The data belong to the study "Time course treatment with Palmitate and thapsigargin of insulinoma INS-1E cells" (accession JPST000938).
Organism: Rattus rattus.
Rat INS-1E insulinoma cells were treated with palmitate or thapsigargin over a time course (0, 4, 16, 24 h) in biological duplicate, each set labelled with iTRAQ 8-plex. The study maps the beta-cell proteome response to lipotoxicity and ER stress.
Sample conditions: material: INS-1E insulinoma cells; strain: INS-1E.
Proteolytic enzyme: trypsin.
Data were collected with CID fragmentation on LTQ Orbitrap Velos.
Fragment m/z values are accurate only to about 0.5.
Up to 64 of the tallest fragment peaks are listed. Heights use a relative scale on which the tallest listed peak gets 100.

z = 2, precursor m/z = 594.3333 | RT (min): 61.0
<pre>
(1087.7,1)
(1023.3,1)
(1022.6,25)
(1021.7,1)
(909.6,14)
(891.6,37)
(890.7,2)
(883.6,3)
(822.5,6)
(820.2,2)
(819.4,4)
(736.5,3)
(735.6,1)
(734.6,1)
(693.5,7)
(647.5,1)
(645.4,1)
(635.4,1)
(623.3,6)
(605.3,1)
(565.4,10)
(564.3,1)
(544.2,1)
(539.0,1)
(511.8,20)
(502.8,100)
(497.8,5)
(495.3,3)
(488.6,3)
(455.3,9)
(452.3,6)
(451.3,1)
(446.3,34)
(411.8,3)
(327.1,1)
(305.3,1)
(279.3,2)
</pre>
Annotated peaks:
495.3 y4
623.3 y5 +Q
736.5 y6 +I
452.3 b1 +(itraq8)-F
565.4 b2 +I
693.5 b3 +Q
822.5 b4 +E
909.6 b5 +S
1022.6 b6 +I
891.6 b5-H2O
Leading candidate: (itraq8)-FIQESIF
How sure: very high
Other contenders: nothing close
PTMs: an iTRAQ 8-plex tag on the N-terminus | Mass error: -1.7 ppm | Explained intensity: 37% | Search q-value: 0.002 | Termini: one end was not made by the enzyme | Order not shown by the fragments: none